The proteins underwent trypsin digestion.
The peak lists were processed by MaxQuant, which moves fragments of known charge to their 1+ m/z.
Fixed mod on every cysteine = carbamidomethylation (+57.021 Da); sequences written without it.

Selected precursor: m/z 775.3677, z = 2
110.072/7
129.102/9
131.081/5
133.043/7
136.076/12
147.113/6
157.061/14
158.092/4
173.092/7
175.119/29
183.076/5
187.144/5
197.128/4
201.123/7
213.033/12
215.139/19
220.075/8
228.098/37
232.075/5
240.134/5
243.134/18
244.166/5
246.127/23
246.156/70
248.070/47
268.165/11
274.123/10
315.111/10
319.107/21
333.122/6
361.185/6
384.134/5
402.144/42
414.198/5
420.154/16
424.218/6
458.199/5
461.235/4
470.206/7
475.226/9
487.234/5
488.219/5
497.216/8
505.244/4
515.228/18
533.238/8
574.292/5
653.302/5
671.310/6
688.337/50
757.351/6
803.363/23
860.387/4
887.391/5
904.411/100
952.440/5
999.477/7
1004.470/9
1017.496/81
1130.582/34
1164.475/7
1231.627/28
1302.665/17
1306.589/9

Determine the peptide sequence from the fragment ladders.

The uncharged mass of the precursor at m/z 775.3677 (2+) is 1548.721 Da.

From a start of water plus a proton (19.018), the y ions read from the C-terminal end:
y1 175.119: +156.101 = R
y2 246.156: +71.037 = A
y3 361.185: +115.029 = D
y4 475.226: +114.041 = N
y5 574.292: +99.066 = V
y6 688.337: +114.045 = N
y7 803.363: +115.026 = D
y8 904.411: +101.048 = T
y9 1017.496: +113.085 = L/I
y10 1130.582: +113.086 = L/I
y11 1231.627: +101.045 = T
y12 1302.665: +71.038 = A
Whole peptide (MH+) minus the last y ion: 247.06 = maybe C(+57.02) + S; order not shown

From the N-terminus, the b series, with one proton (1.007) as its origin:
b2 248.070: +247.063 = maybe C(+57.02) + S; order not shown
b3 319.107: +71.037 = A
b4 420.154: +101.047 = T
b5 533.238: +113.084 = L/I

Combined: <gap 247.063>ATLLTDNVNDAR. These steps give only the mass of each gap. Leu and Ile weigh the same, so both are written L.

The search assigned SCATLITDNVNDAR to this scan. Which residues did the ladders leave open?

SC[Carbamidomethyl] accounts for the 247.063 gap (calc. 247.063).
The peptide's calculated mass is 1548.720 Da.

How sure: 0.99
Ions assigned:
133.043  immonium C(cam)
158.092  y1-NH3
173.092  int. AT
175.119  y1
187.144  int. TL-CO
197.128  int. TL-H2O
215.139  int. TL
220.075  a2
232.075  int. CA
246.156  y2
248.070  b2
315.111  int. CAT-H2O
319.107  b3
333.122  int. CAT
361.185  y3
402.144  b4-H2O
420.154  b4
458.199  y4-NH3
475.226  y4
505.244  a5
515.228  b5-H2O
533.238  b5
574.292  y5
671.310  y6-NH3
688.337  y6
803.363  y7
887.391  y8-NH3
904.411  y8
999.477  y9-H2O
1017.496  y9
1130.582  y10
1231.627  y11
1302.665  y12